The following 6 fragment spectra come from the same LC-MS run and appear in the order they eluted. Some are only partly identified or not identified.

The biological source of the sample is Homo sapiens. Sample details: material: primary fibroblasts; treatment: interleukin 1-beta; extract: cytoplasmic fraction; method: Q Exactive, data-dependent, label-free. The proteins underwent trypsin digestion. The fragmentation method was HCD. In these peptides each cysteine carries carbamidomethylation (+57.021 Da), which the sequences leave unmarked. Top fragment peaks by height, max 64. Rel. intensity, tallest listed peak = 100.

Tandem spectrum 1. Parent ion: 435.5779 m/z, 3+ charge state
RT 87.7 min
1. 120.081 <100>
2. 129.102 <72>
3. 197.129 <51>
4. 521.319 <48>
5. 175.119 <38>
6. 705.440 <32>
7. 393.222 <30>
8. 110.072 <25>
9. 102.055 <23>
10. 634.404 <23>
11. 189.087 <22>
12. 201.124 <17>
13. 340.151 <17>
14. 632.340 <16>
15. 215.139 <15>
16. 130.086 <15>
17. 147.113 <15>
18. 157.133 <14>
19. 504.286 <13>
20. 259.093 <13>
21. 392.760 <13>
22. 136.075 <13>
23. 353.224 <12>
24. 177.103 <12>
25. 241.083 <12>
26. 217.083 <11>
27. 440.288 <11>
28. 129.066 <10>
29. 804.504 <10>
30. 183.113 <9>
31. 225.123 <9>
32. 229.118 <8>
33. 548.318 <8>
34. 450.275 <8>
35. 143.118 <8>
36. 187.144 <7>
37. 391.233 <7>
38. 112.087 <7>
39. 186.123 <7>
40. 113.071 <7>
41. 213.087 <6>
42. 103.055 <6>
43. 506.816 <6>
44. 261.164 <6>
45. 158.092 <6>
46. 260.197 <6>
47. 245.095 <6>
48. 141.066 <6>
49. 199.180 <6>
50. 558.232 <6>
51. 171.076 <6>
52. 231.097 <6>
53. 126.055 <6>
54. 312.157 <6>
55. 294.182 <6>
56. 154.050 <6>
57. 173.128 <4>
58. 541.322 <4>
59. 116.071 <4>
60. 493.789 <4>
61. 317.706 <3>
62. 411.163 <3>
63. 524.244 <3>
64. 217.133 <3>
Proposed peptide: ELEEVAIKFAR
ID confidence: 0.99
Mods: none
Explained intensity: 46%
Protein's organism: Homo sapiens
Observed mass: 1303.712 Da
Fragment assignments:
1. 120.081 <100> Imm-F
2. 129.102 <72> unassigned
3. 197.129 <51> unassigned
4. 521.319 <48> y4
5. 175.119 <38> y1
6. 705.440 <32> y6
7. 393.222 <30> y3
8. 110.072 <25> unassigned
9. 102.055 <23> a1
10. 634.404 <23> y5
11. 189.087 <22> unassigned
12. 201.124 <17> internal-EV-CO
13. 340.151 <17> unassigned
14. 632.340 <16> unassigned
15. 215.139 <15> a2
16. 130.086 <15> unassigned
17. 147.113 <15> unassigned
18. 157.133 <14> unassigned
19. 504.286 <13> unassigned
20. 259.093 <13> internal-EE
21. 392.760 <13> unassigned
22. 136.075 <13> unassigned
23. 353.224 <12> y6++
24. 177.103 <12> unassigned
25. 241.083 <12> internal-EE-H2O
26. 217.083 <11> unassigned
27. 440.288 <11> unassigned
28. 129.066 <10> unassigned
29. 804.504 <10> y7
30. 183.113 <9> unassigned
31. 225.123 <9> b2-H2O
32. 229.118 <8> internal-EV
33. 548.318 <8> unassigned
34. 450.275 <8> unassigned
35. 143.118 <8> unassigned
36. 187.144 <7> unassigned
37. 391.233 <7> unassigned
38. 112.087 <7> Imm-R-NH3
39. 186.123 <7> unassigned
40. 113.071 <7> unassigned
41. 213.087 <6> unassigned
42. 103.055 <6> unassigned
43. 506.816 <6> unassigned
44. 261.164 <6> y4++
45. 158.092 <6> y1-NH3
46. 260.197 <6> unassigned
47. 245.095 <6> unassigned
48. 141.066 <6> unassigned
49. 199.180 <6> unassigned
50. 558.232 <6> unassigned
51. 171.076 <6> unassigned
52. 231.097 <6> internal-EE-CO
53. 126.055 <6> unassigned
54. 312.157 <6> unassigned
55. 294.182 <6> unassigned
56. 154.050 <6> unassigned
57. 173.128 <4> unassigned
58. 541.322 <4> unassigned
59. 116.071 <4> unassigned
60. 493.789 <4> unassigned
61. 317.706 <3> y5++
62. 411.163 <3> unassigned
63. 524.244 <3> unassigned
64. 217.133 <3> unassigned

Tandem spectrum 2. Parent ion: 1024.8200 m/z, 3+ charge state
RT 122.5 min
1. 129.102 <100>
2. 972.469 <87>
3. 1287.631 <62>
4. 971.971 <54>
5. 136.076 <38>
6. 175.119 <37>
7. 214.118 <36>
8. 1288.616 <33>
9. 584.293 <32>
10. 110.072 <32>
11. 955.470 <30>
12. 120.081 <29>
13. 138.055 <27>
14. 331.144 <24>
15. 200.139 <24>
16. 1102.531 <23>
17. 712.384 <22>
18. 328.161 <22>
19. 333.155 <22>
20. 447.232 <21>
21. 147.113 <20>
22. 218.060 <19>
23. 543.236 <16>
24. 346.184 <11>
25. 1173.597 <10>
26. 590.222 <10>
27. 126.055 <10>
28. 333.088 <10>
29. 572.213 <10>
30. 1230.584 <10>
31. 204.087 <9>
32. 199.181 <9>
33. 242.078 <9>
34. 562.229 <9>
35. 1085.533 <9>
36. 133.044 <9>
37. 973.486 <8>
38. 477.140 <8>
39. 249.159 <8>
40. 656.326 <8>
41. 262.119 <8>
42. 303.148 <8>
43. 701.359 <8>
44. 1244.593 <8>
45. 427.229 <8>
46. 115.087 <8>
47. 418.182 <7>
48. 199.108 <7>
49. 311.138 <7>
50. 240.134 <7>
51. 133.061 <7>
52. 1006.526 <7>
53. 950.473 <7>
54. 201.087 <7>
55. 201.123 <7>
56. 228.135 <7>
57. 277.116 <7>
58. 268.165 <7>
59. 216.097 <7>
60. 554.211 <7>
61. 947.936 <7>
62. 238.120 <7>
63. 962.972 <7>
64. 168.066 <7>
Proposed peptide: GSDCGIVN[Deamidated]VNIPTSGAEIGGAFGGEKHTGGGR
ID confidence: 0.75
Also possible: GSDCGIVNVN[Deamidated]IPTSGAEIGGAFGGEKHTGGGR (prob. 0.05); GSDCGIVNVNIPTSGAEIGGAFGGEKHTGGGR via the M+1 peak (prob. 0.05)
Protein's organism: Homo sapiens
Observed mass: 3071.438 Da
Fragment assignments, taking the likeliest candidate:
1. 129.102 <100> unassigned
2. 972.469 <87> y21++ isotope
3. 1287.631 <62> y14
4. 971.971 <54> y21++
5. 136.076 <38> unassigned
6. 175.119 <37> y1
7. 214.118 <36> unassigned
8. 1288.616 <33> unassigned
9. 584.293 <32> y6
10. 110.072 <32> Imm-H
11. 955.470 <30> y10
12. 120.081 <29> Imm-F
13. 138.055 <27> unassigned
14. 331.144 <24> internal-CGI
15. 200.139 <24> unassigned
16. 1102.531 <23> y11
17. 712.384 <22> y7
18. 328.161 <22> unassigned
19. 333.155 <22> internal-GGAF
20. 447.232 <21> y5
21. 147.113 <20> unassigned
22. 218.060 <19> unassigned
23. 543.236 <16> unassigned
24. 346.184 <11> y4
25. 1173.597 <10> unassigned
26. 590.222 <10> b6
27. 126.055 <10> unassigned
28. 333.088 <10> internal-DCG
29. 572.213 <10> b6-H2O
30. 1230.584 <10> y13
31. 204.087 <9> unassigned
32. 199.181 <9> unassigned
33. 242.078 <9> b3-H2O
34. 562.229 <9> a6
35. 1085.533 <9> y23++
36. 133.044 <9> Imm-C(cam)
37. 973.486 <8> unassigned
38. 477.140 <8> b5
39. 249.159 <8> unassigned
40. 656.326 <8> unassigned
41. 262.119 <8> internal-FGG
42. 303.148 <8> unassigned
43. 701.359 <8> unassigned
44. 1244.593 <8> unassigned
45. 427.229 <8> unassigned
46. 115.087 <8> unassigned
47. 418.182 <7> unassigned
48. 199.108 <7> unassigned
49. 311.138 <7> unassigned
50. 240.134 <7> unassigned
51. 133.061 <7> unassigned
52. 1006.526 <7> unassigned
53. 950.473 <7> unassigned
54. 201.087 <7> unassigned
55. 201.123 <7> unassigned
56. 228.135 <7> internal-IGG
57. 277.116 <7> unassigned
58. 268.165 <7> unassigned
59. 216.097 <7> internal-SGA
60. 554.211 <7> unassigned
61. 947.936 <7> unassigned
62. 238.120 <7> unassigned
63. 962.972 <7> y21-H2O++
64. 168.066 <7> unassigned

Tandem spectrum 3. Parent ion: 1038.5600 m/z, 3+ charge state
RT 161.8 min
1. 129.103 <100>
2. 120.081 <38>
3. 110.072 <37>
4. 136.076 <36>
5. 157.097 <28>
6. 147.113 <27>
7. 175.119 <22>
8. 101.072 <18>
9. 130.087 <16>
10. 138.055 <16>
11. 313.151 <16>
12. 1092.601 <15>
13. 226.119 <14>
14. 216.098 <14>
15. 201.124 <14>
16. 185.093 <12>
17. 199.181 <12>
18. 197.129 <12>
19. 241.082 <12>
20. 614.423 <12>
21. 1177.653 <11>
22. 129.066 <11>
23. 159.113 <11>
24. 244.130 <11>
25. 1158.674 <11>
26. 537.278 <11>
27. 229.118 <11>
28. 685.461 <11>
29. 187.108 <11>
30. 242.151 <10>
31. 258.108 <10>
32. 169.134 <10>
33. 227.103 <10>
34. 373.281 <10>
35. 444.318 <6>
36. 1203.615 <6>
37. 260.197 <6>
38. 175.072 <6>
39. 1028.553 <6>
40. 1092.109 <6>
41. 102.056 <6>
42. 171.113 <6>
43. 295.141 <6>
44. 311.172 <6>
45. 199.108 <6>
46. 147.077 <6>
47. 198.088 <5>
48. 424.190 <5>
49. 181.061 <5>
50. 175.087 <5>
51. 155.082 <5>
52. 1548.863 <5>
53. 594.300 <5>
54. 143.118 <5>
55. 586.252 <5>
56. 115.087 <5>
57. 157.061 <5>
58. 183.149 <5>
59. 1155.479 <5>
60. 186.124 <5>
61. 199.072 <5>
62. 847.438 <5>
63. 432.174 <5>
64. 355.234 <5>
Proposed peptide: GVSSQETAGIGASAHLVN[Deamidated]FKGTDTVAGLALIK
ID confidence: 0.85
Also possible: GVSSQETAGIGASAHLVNFKGTDTVAGLALIK via the M+1 peak (prob. 0.05)
A deamidated peptide is hard to tell from a heavier isotope of the unmodified one.
Mods: deamidation on N18
Explained intensity: 67%
Protein's organism: Homo sapiens
Observed mass: 3112.658 Da
Fragment assignments, taking the likeliest candidate:
1. 129.103 <100> a2
2. 120.081 <38> Imm-F
3. 110.072 <37> Imm-H
4. 136.076 <36> unassigned
5. 157.097 <28> b2
6. 147.113 <27> y1
7. 175.119 <22> unassigned
8. 101.072 <18> Imm-Q
9. 130.087 <16> y1-NH3
10. 138.055 <16> unassigned
11. 313.151 <16> b4-H2O
12. 1092.601 <15> y22++
13. 226.119 <14> b3-H2O
14. 216.098 <14> internal-SQ
15. 201.124 <14> internal-TV
16. 185.093 <12> unassigned
17. 199.181 <12> unassigned
18. 197.129 <12> unassigned
19. 241.082 <12> unassigned
20. 614.423 <12> y6
21. 1177.653 <11> y24++
22. 129.066 <11> internal-AG
23. 159.113 <11> internal-VS-CO
24. 244.130 <11> b3
25. 1158.674 <11> y12
26. 537.278 <11> unassigned
27. 229.118 <11> unassigned
28. 685.461 <11> y7
29. 187.108 <11> internal-VS
30. 242.151 <10> internal-AGI
31. 258.108 <10> internal-QE
32. 169.134 <10> unassigned
33. 227.103 <10> unassigned
34. 373.281 <10> y3
35. 444.318 <6> y4
36. 1203.615 <6> unassigned
37. 260.197 <6> y2
38. 175.072 <6> internal-SS
39. 1028.553 <6> unassigned
40. 1092.109 <6> unassigned
41. 102.056 <6> Imm-E
42. 171.113 <6> internal-GI
43. 295.141 <6> unassigned
44. 311.172 <6> unassigned
45. 199.108 <6> unassigned
46. 147.077 <6> internal-SS-CO
47. 198.088 <5> internal-SQ-H2O
48. 424.190 <5> unassigned
49. 181.061 <5> unassigned
50. 175.087 <5> unassigned
51. 155.082 <5> unassigned
52. 1548.863 <5> y15
53. 594.300 <5> unassigned
54. 143.118 <5> internal-GI-CO
55. 586.252 <5> unassigned
56. 115.087 <5> unassigned
57. 157.061 <5> internal-SS-H2O
58. 183.149 <5> unassigned
59. 1155.479 <5> unassigned
60. 186.124 <5> internal-KG
61. 199.072 <5> unassigned
62. 847.438 <5> unassigned
63. 432.174 <5> internal-SSQE
64. 355.234 <5> internal-GLAL

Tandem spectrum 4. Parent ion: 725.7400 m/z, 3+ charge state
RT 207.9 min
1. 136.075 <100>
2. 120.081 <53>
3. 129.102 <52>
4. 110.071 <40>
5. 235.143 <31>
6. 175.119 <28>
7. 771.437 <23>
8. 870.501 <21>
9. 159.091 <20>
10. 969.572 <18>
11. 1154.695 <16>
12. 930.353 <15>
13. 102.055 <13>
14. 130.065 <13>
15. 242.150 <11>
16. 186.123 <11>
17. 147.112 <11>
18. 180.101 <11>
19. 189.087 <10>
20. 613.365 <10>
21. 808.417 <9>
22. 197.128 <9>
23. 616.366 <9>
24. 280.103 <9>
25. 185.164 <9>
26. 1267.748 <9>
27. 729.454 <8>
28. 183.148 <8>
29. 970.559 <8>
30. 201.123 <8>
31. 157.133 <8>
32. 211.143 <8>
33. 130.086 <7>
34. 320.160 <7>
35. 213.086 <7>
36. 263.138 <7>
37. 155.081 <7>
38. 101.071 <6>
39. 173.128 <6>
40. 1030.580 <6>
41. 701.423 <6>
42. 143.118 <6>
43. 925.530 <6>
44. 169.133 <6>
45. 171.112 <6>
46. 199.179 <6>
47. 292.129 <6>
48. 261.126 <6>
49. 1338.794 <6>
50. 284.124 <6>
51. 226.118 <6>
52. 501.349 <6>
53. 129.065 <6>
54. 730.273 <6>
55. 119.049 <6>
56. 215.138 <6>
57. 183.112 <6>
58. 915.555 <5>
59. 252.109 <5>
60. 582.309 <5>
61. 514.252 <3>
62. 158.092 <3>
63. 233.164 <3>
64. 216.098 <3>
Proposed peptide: VYGALM[Oxidation]WALGKVVGTPEVLR
ID confidence: 0.99
Mods: oxidation on M6
Explained intensity: 41%
Protein's organism: Homo sapiens
Observed mass: 2174.198 Da
Fragment assignments:
1. 136.075 <100> Imm-Y
2. 120.081 <53> unassigned
3. 129.102 <52> unassigned
4. 110.071 <40> unassigned
5. 235.143 <31> a2
6. 175.119 <28> y1
7. 771.437 <23> y7
8. 870.501 <21> y8
9. 159.091 <20> Imm-W
10. 969.572 <18> y9
11. 1154.695 <16> y11
12. 930.353 <15> unassigned
13. 102.055 <13> Imm-E
14. 130.065 <13> unassigned
15. 242.150 <11> internal-GAL
16. 186.123 <11> unassigned
17. 147.112 <11> unassigned
18. 180.101 <11> unassigned
19. 189.087 <10> unassigned
20. 613.365 <10> y5
21. 808.417 <9> unassigned
22. 197.128 <9> unassigned
23. 616.366 <9> unassigned
24. 280.103 <9> unassigned
25. 185.164 <9> unassigned
26. 1267.748 <9> unassigned
27. 729.454 <8> unassigned
28. 183.148 <8> unassigned
29. 970.559 <8> unassigned
30. 201.123 <8> unassigned
31. 157.133 <8> unassigned
32. 211.143 <8> unassigned
33. 130.086 <7> unassigned
34. 320.160 <7> b3
35. 213.086 <7> unassigned
36. 263.138 <7> b2
37. 155.081 <7> unassigned
38. 101.071 <6> unassigned
39. 173.128 <6> unassigned
40. 1030.580 <6> unassigned
41. 701.423 <6> unassigned
42. 143.118 <6> unassigned
43. 925.530 <6> unassigned
44. 169.133 <6> unassigned
45. 171.112 <6> unassigned
46. 199.179 <6> unassigned
47. 292.129 <6> internal-YGA
48. 261.126 <6> unassigned
49. 1338.794 <6> y13
50. 284.124 <6> unassigned
51. 226.118 <6> unassigned
52. 501.349 <6> unassigned
53. 129.065 <6> unassigned
54. 730.273 <6> unassigned
55. 119.049 <6> unassigned
56. 215.138 <6> unassigned
57. 183.112 <6> unassigned
58. 915.555 <5> unassigned
59. 252.109 <5> unassigned
60. 582.309 <5> unassigned
61. 514.252 <3> unassigned
62. 158.092 <3> y1-NH3
63. 233.164 <3> unassigned
64. 216.098 <3> unassigned

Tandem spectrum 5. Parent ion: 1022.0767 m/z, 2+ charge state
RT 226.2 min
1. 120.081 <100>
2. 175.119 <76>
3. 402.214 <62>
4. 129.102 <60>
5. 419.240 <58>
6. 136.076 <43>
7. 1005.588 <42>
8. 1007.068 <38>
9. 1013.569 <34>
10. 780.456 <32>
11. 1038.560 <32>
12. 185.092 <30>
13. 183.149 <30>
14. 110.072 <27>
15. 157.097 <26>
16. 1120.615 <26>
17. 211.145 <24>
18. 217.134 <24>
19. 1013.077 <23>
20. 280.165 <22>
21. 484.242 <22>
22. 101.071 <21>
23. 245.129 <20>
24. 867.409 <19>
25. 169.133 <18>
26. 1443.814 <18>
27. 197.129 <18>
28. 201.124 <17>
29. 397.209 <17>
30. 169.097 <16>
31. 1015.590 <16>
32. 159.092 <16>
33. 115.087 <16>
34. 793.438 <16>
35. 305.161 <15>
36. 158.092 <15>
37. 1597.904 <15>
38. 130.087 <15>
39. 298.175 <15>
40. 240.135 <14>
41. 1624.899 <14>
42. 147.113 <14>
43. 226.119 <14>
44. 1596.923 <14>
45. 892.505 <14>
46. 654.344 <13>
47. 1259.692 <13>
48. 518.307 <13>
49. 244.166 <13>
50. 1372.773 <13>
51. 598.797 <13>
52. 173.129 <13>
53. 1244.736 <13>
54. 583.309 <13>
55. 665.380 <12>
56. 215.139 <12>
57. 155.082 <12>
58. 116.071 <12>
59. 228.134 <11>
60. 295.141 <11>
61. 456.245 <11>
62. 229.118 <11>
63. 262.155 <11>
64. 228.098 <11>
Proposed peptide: SPLGEVAIRDIVQFVPFR
ID confidence: 0.99
Mods: none
Explained intensity: 68%
Protein's organism: Homo sapiens
Observed mass: 2042.139 Da
Fragment assignments:
1. 120.081 <100> Imm-F
2. 175.119 <76> y1
3. 402.214 <62> y3-NH3
4. 129.102 <60> unassigned
5. 419.240 <58> y3
6. 136.076 <43> unassigned
7. 1005.588 <42> y8
8. 1007.068 <38> unassigned
9. 1013.569 <34> prec-NH3++
10. 780.456 <32> y13++
11. 1038.560 <32> b10
12. 185.092 <30> b2
13. 183.149 <30> internal-PL-CO
14. 110.072 <27> unassigned
15. 157.097 <26> a2
16. 1120.615 <26> y9
17. 211.145 <24> internal-PL
18. 217.134 <24> internal-PF-CO
19. 1013.077 <23> prec-H2O++
20. 280.165 <22> b3-H2O
21. 484.242 <22> b5
22. 101.071 <21> Imm-Q
23. 245.129 <20> internal-PF
24. 867.409 <19> unassigned
25. 169.133 <18> internal-VP-CO
26. 1443.814 <18> y12-NH3
27. 197.129 <18> internal-VP
28. 201.124 <17> internal-EV-CO
29. 397.209 <17> internal-PLGE
30. 169.097 <16> unassigned
31. 1015.590 <16> unassigned
32. 159.092 <16> unassigned
33. 115.087 <16> unassigned
34. 793.438 <16> y6
35. 305.161 <15> y2-NH3
36. 158.092 <15> y1-NH3
37. 1597.904 <15> unassigned
38. 130.087 <15> unassigned
39. 298.175 <15> b3
40. 240.135 <14> unassigned
41. 1624.899 <14> b15
42. 147.113 <14> unassigned
43. 226.119 <14> unassigned
44. 1596.923 <14> unassigned
45. 892.505 <14> y7
46. 654.344 <13> b7
47. 1259.692 <13> y10-NH3
48. 518.307 <13> y4
49. 244.166 <13> unassigned
50. 1372.773 <13> y11-NH3
51. 598.797 <13> unassigned
52. 173.129 <13> unassigned
53. 1244.736 <13> unassigned
54. 583.309 <13> b6
55. 665.380 <12> y5
56. 215.139 <12> unassigned
57. 155.082 <12> unassigned
58. 116.071 <12> unassigned
59. 228.134 <11> internal-VQ
60. 295.141 <11> unassigned
61. 456.245 <11> a5
62. 229.118 <11> internal-EV
63. 262.155 <11> unassigned
64. 228.098 <11> unassigned

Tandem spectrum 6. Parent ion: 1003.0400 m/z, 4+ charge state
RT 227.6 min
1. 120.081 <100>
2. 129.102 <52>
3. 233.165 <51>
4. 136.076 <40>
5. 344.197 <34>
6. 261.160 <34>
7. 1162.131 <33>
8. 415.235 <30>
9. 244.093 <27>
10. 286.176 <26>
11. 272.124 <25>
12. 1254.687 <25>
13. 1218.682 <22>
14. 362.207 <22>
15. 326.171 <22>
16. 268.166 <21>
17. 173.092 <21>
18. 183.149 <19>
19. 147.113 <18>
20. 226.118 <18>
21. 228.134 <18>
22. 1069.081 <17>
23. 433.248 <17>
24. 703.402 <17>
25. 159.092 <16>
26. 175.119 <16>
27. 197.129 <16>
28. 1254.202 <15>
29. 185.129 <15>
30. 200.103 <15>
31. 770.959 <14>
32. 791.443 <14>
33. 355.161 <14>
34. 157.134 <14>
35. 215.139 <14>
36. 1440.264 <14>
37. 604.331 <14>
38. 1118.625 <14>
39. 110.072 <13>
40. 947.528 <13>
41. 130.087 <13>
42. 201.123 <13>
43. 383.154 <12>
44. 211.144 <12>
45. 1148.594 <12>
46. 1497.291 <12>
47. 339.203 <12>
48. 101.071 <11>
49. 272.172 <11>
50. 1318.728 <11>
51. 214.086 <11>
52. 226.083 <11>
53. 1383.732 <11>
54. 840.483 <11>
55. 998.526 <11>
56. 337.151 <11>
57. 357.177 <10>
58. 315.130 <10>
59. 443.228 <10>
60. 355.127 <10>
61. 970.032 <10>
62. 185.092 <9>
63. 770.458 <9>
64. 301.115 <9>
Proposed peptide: FLTALAQDGVINEEALSVTELDRVYGGLTTKVQESLK via the M+1 peak
ID confidence: 0.85
Also possible: something else (prob. 0.15)
Mods: none
Explained intensity: 70%
Protein's organism: Homo sapiens
Observed mass: 4008.131 Da (M+1 peak)
Fragment assignments:
1. 120.081 <100> Imm-F
2. 129.102 <52> y1-H2O
3. 233.165 <51> a2
4. 136.076 <40> Imm-Y
5. 344.197 <34> b3-H2O
6. 261.160 <34> b2
7. 1162.131 <33> y21++
8. 415.235 <30> b4-H2O
9. 244.093 <27> internal-QD
10. 286.176 <26> internal-LTA
11. 272.124 <25> internal-DGV
12. 1254.687 <25> unassigned
13. 1218.682 <22> y22++
14. 362.207 <22> b3
15. 326.171 <22> unassigned
16. 268.166 <21> internal-LTA-H2O
17. 173.092 <21> internal-TA
18. 183.149 <19> unassigned
19. 147.113 <18> y1
20. 226.118 <18> unassigned
21. 228.134 <18> internal-IN
22. 1069.081 <17> y19++
23. 433.248 <17> b4
24. 703.402 <17> y6
25. 159.092 <16> unassigned
26. 175.119 <16> unassigned
27. 197.129 <16> internal-LT-H2O
28. 1254.202 <15> y23++
29. 185.129 <15> internal-AL
30. 200.103 <15> internal-AQ
31. 770.959 <14> unassigned
32. 791.443 <14> unassigned
33. 355.161 <14> unassigned
34. 157.134 <14> internal-AL-CO
35. 215.139 <14> internal-LT
36. 1440.264 <14> y26++
37. 604.331 <14> y5
38. 1118.625 <14> y20++
39. 110.072 <13> unassigned
40. 947.528 <13> unassigned
41. 130.087 <13> y1-NH3
42. 201.123 <13> internal-LS
43. 383.154 <12> unassigned
44. 211.144 <12> unassigned
45. 1148.594 <12> unassigned
46. 1497.291 <12> unassigned
47. 339.203 <12> unassigned
48. 101.071 <11> Imm-Q
49. 272.172 <11> unassigned
50. 1318.728 <11> y24++
51. 214.086 <11> unassigned
52. 226.083 <11> unassigned
53. 1383.732 <11> unassigned
54. 840.483 <11> unassigned
55. 998.526 <11> prec-NH3++++
56. 337.151 <11> unassigned
57. 357.177 <10> internal-INE
58. 315.130 <10> internal-AQD
59. 443.228 <10> unassigned
60. 355.127 <10> unassigned
61. 970.032 <10> unassigned
62. 185.092 <9> unassigned
63. 770.458 <9> unassigned
64. 301.115 <9> internal-QDG